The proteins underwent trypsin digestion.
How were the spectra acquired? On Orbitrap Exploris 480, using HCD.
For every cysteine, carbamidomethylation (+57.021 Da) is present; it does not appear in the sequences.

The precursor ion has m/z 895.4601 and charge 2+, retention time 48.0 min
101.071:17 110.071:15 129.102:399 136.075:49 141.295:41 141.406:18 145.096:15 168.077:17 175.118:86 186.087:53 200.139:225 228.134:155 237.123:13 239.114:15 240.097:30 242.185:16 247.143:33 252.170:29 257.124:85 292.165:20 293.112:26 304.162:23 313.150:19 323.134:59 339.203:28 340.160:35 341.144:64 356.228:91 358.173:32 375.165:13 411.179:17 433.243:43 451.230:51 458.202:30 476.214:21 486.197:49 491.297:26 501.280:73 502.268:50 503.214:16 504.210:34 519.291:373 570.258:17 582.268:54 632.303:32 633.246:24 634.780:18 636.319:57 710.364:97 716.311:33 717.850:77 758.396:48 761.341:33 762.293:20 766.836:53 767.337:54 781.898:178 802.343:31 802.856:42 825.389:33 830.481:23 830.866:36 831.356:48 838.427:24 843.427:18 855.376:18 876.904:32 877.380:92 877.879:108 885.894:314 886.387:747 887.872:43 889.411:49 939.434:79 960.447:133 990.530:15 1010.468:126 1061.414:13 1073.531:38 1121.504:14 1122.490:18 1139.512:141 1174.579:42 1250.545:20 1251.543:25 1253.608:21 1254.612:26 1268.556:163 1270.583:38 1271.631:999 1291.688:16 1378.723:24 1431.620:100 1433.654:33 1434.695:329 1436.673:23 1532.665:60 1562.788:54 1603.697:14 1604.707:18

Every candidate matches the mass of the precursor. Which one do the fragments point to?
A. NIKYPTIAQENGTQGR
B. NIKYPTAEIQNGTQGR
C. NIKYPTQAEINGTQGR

Choice A, NIKYPTIAQENGTQGR.

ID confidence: 0.99
Ion assignments: y_1 175.118 | y_6 632.303 | y_8 889.411 | y_9 960.447 | y_10 1073.531 | y_11 1174.579 | y_12 1271.631 | y_12(2+) 636.319 | y_13 1434.695 | y_13(2+) 717.850 | y_14 1562.788 | y_14(2+) 781.898 | b_2 228.134 | b_3 356.228 | b_4 519.291 | b_7 830.481 | y_12-NH3 1254.612 | b_3-NH3 339.203 | b_4-H2O 501.280 | b_4-NH3 502.268 | a_2 200.139 | a_4 491.297 | internal IK 242.185 | internal KY 292.165 | immonium Q 101.071 | immonium Y 136.075
Probably mixed in: QGATYEEANDKMFER, charge 2, m/z 894.89; its peaks: b_2 186.087 | b_3 257.124 | y_2 304.162 | b_4 358.173 | y_3 451.230 | y_4 582.268 | y_5 710.364 | y_6 825.389 | y_7 939.434 | y_8 1010.468 | y_9 1139.512 | y_10 1268.556 | y_11 1431.620 | y_12 1532.665 | y_13 1603.697